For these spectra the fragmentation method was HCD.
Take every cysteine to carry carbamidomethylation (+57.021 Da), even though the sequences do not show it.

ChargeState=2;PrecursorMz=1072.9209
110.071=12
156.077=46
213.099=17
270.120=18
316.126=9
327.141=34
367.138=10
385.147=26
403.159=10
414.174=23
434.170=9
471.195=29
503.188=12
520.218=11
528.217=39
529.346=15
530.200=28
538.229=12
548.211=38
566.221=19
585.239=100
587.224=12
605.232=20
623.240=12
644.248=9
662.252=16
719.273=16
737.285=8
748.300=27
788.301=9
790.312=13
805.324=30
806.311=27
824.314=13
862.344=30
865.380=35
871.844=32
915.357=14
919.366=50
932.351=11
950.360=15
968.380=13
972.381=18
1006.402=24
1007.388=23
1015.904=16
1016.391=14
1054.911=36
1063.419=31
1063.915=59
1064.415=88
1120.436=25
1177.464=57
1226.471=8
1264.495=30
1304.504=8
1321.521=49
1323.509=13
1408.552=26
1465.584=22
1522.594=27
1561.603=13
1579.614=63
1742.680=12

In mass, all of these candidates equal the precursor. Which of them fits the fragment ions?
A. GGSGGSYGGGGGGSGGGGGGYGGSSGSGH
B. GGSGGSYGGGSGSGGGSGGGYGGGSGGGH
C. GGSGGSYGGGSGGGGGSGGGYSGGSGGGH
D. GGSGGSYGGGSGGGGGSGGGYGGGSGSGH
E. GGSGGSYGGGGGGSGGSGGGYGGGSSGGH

B, sequence GGSGGSYGGGSGSGGGSGGGYGGGSGGGH. The b and y ion matches total 17 for A, 36 for B, 25 for C, 20 for D and 18 for E.

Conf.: 99%
Peak labels:
* 110.071 = imm H
* 156.077 = y1
* 213.099 = y2
* 270.120 = y3
* 316.126 = b5
* 327.141 = y4
* 385.147 = b6-H2O
* 403.159 = b6
* 414.174 = y5
* 471.195 = y6
* 528.217 = y7
* 538.229 = a7
* 548.211 = b7-H2O
* 566.221 = b7
* 585.239 = y8
* 605.232 = b8-H2O
* 623.240 = b8
* 662.252 = b9-H2O
* 719.273 = b10-H2O
* 737.285 = b10
* 748.300 = y9
* 790.312 = y22^2+
* 805.324 = y10
* 806.311 = b11-H2O
* 824.314 = b11
* 862.344 = y11
* 871.844 = y23^2+
* 915.357 = y24^2+
* 919.366 = y12
* 950.360 = b13-H2O
* 968.380 = b13
* 972.381 = y26^2+
* 1006.402 = y13
* 1007.388 = b14-H2O
* 1015.904 = y27^2+
* 1063.419 = y14
* 1063.915 = p-H2O^2+
* 1064.415 = p-H2O^2+ iso1
* 1120.436 = y15
* 1177.464 = y16
* 1226.471 = b17
* 1264.495 = y17
* 1321.521 = y18
* 1408.552 = y19
* 1465.584 = y20
* 1522.594 = y21
* 1561.603 = y22-H2O
* 1579.614 = y22
* 1742.680 = y23